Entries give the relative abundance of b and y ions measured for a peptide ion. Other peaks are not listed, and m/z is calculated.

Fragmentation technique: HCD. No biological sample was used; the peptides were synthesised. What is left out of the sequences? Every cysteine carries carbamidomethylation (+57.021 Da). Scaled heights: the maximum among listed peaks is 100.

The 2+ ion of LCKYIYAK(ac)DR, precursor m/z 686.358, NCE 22
-----
970.499 100 <y7>
549.801 84 <y8^2+>
694.352 78 <y5>
274.122 66 <b2>
807.436 60 <y6>
629.816 48 <y9^2+>
1098.594 48 <y8>
678.364 44 <b5>
565.280 34 <b4>
402.217 26 <b3>
531.289 25 <y4>
841.428 13 <b6>
175.119 11 <y1>
1197.597 10 <b9>
460.251 8 <y3>
290.146 6 <y2>
912.465 6 <b7>
1082.570 5 <b8>
1258.625 1 <y9>
-----

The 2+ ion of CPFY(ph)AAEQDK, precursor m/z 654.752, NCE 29
-----
574.737 100 <y9^2+>
1051.413 55 <y8>
904.345 54 <y7>
661.315 49 <y6>
147.113 41 <y1>
526.210 34 <y8^2+>
405.159 25 <b3>
262.140 21 <y2>
590.278 20 <y5>
648.189 19 <b4>
1148.466 10 <y9>
390.198 9 <y3>
258.091 7 <b2>
519.241 6 <y4>
-----

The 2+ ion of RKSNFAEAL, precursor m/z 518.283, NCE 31
-----
452.735 100 <b8^2+>
833.426 97 <b7>
203.139 90 <y2>
417.217 85 <b7^2+>
704.384 76 <b6>
132.102 75 <y1>
403.219 60 <y4>
904.464 30 <b8>
352.696 29 <b6^2+>
633.347 27 <b5>
486.278 19 <b4>
332.182 10 <y3>
285.203 4 <b2>
-----

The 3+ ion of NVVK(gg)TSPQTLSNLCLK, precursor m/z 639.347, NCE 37
-----
734.387 100 <y6>
214.119 76 <b2>
420.228 54 <y3>
948.518 54 <y8>
1173.630 47 <y10>
847.471 40 <y7>
647.354 29 <y5>
533.312 25 <y4>
1361.709 22 <y12>
1260.662 21 <y11>
147.113 20 <y1>
260.197 17 <y2>
313.187 17 <b3>
587.318 13 <y10^2+>
1076.577 11 <y9>
-----

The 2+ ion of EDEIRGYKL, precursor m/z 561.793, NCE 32
-----
863.389 100 <b7>
496.246 64 <b8^2+>
991.484 55 <b8>
260.197 47 <y2>
878.509 41 <y7>
749.467 36 <y6>
132.102 32 <y1>
636.383 32 <y5>
245.077 30 <b2>
993.536 30 <y8>
439.758 25 <y7^2+>
700.326 21 <b6>
497.272 19 <y8^2+>
374.119 18 <b3>
643.305 18 <b5>
375.237 8 <y6^2+>
480.282 7 <y4>
-----

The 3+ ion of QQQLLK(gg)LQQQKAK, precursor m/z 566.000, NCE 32
-----
599.867 100 <y9^2+>
543.325 96 <y8^2+>
843.505 84 <y7>
730.421 74 <y6>
656.409 59 <y10^2+>
602.362 51 <y5>
218.150 39 <y2>
147.113 35 <y1>
257.124 34 <b2>
720.438 31 <y11^2+>
474.303 30 <y4>
346.245 24 <y3>
422.256 23 <y7^2+>
1085.643 22 <y8>
775.444 12 <b12^2+>
385.183 10 <b3>
498.267 10 <b4>
1198.727 9 <y9>
853.489 6 <b6>
365.714 5 <y6^2+>
-----

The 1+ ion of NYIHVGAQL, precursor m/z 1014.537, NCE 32
-----
528.257 100 <b4>
624.346 52 <y6>
627.325 39 <b5>
391.198 26 <b3>
278.114 25 <b2>
755.383 17 <b7>
684.346 15 <b6>
883.442 11 <b8>
737.430 7 <y7>
487.287 6 <y5>
260.160 3 <y2>
-----

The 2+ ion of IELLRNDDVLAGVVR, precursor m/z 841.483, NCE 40
-----
243.134 100 <b2>
175.119 70 <y1>
969.500 59 <b8>
713.467 53 <y7>
356.218 31 <b3>
828.494 29 <y8>
1068.568 25 <b9>
1057.564 24 <y10>
1309.711 24 <b12>
720.420 20 <y13^2+>
854.473 20 <b7>
501.314 14 <y5>
614.398 14 <y6>
430.277 12 <y4>
943.521 11 <y9>
274.187 10 <y2>
485.254 9 <b8^2+>
625.403 8 <b5>
1181.652 6 <b10>
1408.779 5 <b13>
534.788 4 <b9^2+>
663.878 4 <y12^2+>
373.256 3 <y3>
1252.690 3 <b11>
469.302 2 <b4>
591.330 2 <b10^2+>
607.336 2 <y11^2+>
655.359 2 <b12^2+>
739.446 2 <b6>
784.941 2 <y14^2+>
1507.848 2 <b14>
-----

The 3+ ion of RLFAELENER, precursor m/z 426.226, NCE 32
-----
617.341 100 <b5>
547.247 78 <y4>
488.298 63 <b4>
418.204 55 <y3>
417.261 39 <b3>
660.331 35 <y5>
175.119 27 <y1>
270.192 12 <b2>
730.425 12 <b6>
304.162 10 <y2>
789.374 4 <y6>
330.669 2 <y5^2+>
859.467 1 <b7>
-----